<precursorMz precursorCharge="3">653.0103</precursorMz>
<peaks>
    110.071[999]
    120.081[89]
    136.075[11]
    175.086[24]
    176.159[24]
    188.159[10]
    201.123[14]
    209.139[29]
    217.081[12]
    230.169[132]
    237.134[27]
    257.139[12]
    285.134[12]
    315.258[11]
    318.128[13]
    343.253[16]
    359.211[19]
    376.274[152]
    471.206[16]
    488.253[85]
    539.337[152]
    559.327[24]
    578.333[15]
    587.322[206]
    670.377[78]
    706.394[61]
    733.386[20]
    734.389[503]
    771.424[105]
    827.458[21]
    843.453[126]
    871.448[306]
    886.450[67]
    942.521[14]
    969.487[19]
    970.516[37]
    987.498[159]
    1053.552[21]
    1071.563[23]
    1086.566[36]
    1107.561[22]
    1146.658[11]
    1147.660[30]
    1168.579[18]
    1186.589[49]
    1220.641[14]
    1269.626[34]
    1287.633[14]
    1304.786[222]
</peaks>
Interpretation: (+229.16)-EEVFHVTDTMYK(+229.16) [high, 99%]
Formula: C83[13C]8H139N17[15N]2O26S
Calculated mass: 1956.0068 Da
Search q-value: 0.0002
From protein: Tight junction protein ZO-1 (NEMVEDRAFT_v1g242549, A7S398)
Protein positions: 147-158
Taxon: Nematostella vectensis
Precursor neutral mass: 1956.009 Da
Order taken from the database: none
Assigned peaks: 110.071 [immonium H], 120.081 [immonium F], 136.075 [immonium Y], 201.123 [VT internal], 209.139 [HV-CO internal], 217.081 [TD internal], 230.169 [intact tag], 237.134 [HV internal], 257.139 [FH-CO internal], 285.134 [FH internal], 318.128 [TDT internal], 359.211 [b1+], 376.274 [y1+], 488.253 [b2+], 539.337 [y2+], 559.327 [a3+], 587.322 [b3+], 670.377 [y3+], 706.394 [a4+], 734.389 [b4+], 771.424 [y4+], 843.453 [a5+], 871.448 [b5+], 886.450 [y5+], 942.521 [a6+], 969.487 [y6-H2O+], 970.516 [b6+], 987.498 [y6+], 1053.552 [b7-H2O+], 1071.563 [b7+], 1086.566 [y7+], 1168.579 [b8-H2O+], 1186.589 [b8+], 1269.626 [b9-H2O+], 1287.633 [b9+]

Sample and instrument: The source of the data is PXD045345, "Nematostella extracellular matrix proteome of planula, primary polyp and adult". In terms of species, the sample is from Nematostella vectensis. Digestion: trypsin. Note that the instrument was Q Exactive.